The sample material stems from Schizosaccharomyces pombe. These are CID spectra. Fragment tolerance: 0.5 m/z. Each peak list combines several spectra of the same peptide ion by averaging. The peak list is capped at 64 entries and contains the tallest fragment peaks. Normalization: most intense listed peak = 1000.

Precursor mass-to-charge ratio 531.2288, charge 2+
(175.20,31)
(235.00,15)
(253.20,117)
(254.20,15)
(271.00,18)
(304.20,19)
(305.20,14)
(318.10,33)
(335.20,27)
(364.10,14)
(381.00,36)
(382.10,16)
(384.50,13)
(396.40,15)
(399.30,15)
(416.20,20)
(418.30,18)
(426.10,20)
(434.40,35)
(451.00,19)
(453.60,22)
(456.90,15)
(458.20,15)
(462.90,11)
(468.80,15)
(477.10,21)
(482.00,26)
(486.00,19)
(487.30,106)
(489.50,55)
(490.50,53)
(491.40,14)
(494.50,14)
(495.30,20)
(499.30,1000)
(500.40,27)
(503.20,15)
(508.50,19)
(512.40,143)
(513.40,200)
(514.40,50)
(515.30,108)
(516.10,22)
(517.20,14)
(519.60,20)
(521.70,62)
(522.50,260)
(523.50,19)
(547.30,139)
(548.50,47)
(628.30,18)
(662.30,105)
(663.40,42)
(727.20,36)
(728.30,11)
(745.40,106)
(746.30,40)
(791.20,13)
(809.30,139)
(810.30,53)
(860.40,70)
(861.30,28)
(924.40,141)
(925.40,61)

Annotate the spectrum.
175.20 y1 +R, 335.20 y2 +C[Carbamidomethyl], 434.40 y3 +V, 547.30 y4 +L, 662.30 y5 +D, 809.30 y6 +M[Oxidation], 924.40 y7 +D, 253.20 b2 +HD, 515.30 b4 +M[Oxidation]D, 727.20 b6 +LV, 318.10 y2-NH3, 522.50 parent-H2O²⁺, 663.40 y5 isotope, 728.30 b6 isotope, 810.30 y6 isotope, 925.40 y7 isotope

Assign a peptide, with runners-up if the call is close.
{"HDM[Oxidation]DLVC[Carbamidomethyl]R": 0.99}

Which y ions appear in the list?
y1, y2, y3, y4, y5, y6 and y7.

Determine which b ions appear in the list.
b2, b4 and b6.

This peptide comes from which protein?
Serine/threonine-protein phosphatase PP1-1 (dis2, P13681), residues 238 to 245.

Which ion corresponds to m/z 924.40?
You are looking at y7 at m/z 924.40, which corresponds to the last 7 residues (DMDLVCR), charge 1+.